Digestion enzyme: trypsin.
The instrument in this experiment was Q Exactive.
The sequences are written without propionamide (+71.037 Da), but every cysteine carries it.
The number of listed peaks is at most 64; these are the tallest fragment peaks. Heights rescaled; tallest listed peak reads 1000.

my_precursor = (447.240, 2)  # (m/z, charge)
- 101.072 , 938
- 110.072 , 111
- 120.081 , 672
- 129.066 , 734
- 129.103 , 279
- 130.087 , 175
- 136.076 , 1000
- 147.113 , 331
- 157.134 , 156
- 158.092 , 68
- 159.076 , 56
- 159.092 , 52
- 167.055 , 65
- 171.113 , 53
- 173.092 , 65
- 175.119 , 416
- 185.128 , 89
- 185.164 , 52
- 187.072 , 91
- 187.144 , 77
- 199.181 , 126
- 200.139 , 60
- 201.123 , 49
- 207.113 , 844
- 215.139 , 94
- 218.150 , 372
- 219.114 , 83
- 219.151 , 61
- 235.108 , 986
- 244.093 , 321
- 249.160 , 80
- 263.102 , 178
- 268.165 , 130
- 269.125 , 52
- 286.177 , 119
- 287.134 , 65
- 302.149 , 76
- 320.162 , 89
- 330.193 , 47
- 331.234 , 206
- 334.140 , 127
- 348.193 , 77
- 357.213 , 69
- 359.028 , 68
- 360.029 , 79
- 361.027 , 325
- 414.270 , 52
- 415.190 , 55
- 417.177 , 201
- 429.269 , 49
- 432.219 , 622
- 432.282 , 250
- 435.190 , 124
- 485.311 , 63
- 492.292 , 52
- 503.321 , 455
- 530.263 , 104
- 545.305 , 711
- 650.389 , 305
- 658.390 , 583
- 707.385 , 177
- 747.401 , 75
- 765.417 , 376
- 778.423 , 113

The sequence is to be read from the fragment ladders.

Neutral mass 892.465 Da (precursor m/z 447.240, 2+).

y series (read from the C-terminus; start 19.018, water plus a proton):
y1 147.113: +128.095 = K
y2 218.150: +71.037 = A
y3 331.234: +113.084 = L/I
y4 432.282: +101.048 = T
y5 503.321: +71.039 = A
y6 650.389: +147.068 = F
y7 765.417: +115.028 = D
The gap from the last y ion to the whole peptide (MH+) is 128.06, which corresponds to maybe Q, or A + G; order not shown

Take a proton (1.007) as the start and read the b series from the N-terminus:
b 129.066: +128.059 = maybe Q, or A + G; order not shown
b 244.093: +115.027 = D

Sequence with mass gaps: [128.059 Da]DFATLAK. Read L as L or I.

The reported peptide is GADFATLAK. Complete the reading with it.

128.059 Da is GA, whose residues add up to 128.059.
Whole peptide: calculated 892.465 Da, measured 892.465.

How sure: 0.99
Fragment ions: 147.11 = y1+; 218.15 = y2+; 331.23 = y3+; 432.28 = y4+; 503.32 = y5+; 650.39 = y6+; 765.42 = y7+; 129.07 = b2+; 244.09 = b3+; 129.10 = y1-H2O+; 130.09 = y1-NH3+; 200.14 = y2-H2O+; 201.12 = y2-NH3+; 414.27 = y4-H2O+; 485.31 = y5-H2O+; 747.40 = y7-H2O+; 101.07 = a2+; 268.17 = internal-ATL-H2O; 286.18 = internal-ATL; 302.15 = internal-FAT-H2O; 320.16 = internal-FAT; 334.14 = internal-ADF; 357.21 = internal-ATLA; 435.19 = internal-DFAT; 120.08 = Imm-F; 219.15 = y2+ isotope